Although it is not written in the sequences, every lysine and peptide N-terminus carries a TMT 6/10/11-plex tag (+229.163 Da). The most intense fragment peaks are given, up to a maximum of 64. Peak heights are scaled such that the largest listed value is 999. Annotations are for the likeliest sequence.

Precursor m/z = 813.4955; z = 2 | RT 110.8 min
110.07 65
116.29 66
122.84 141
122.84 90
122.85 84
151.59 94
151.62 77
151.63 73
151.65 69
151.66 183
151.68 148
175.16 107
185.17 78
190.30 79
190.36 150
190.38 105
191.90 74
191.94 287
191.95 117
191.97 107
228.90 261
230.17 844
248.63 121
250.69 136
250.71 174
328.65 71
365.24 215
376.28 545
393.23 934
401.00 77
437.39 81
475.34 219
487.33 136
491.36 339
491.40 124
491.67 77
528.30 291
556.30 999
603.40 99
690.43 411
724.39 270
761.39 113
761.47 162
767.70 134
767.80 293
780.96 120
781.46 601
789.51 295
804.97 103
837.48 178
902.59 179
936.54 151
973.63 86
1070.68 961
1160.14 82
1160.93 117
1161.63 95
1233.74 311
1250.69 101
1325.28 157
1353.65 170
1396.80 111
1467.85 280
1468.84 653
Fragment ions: y1 +K (376.28) | y2 +V (475.34) | y3 +Q (603.40) | y4 +S (690.43) | y5 +V (789.51) | y6 +I (902.59) | y7 +A (973.63) | y8 +P (1070.68) | y9 +Y (1233.74) | b1 +Y (393.23) | b2 +Y (556.30) | b4 +PA (724.39) | b5 +I (837.48) | b6 +V (936.54) | b9 +SQV (1250.69) | a1 (365.24) | a2 (528.30) | p-NH3^2 (804.97) | intact tag (230.17)
ID: YYPAIVSQVK [0.90]
Modifications: only the fixed ones
Elemental formula: C72[13C]8H126N14[15N]2O19
Precursor error: +10.5 ppm
Share of listed intensity explained: 51%
Backbone bonds with an ion: 9 of 9
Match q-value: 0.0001
Measured neutral mass: 1624.976 Da

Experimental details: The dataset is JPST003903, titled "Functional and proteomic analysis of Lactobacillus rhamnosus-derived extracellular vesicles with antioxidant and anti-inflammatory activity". The sample was sourced from Lacticaseibacillus rhamnosus. The sample: strain: BS-Pro-8 (KCTC 15876BP); material: bacterial vesicles (extracellular vesicles and cell-derived vesicles, pooled); method: TMT 6-plex, nano-LC C18, Orbitrap Exploris 480; tmt channels: extracellular vesicles and cell-derived vesicles. Proteins were digested with trypsin. MS2 fragmentation method: HCD.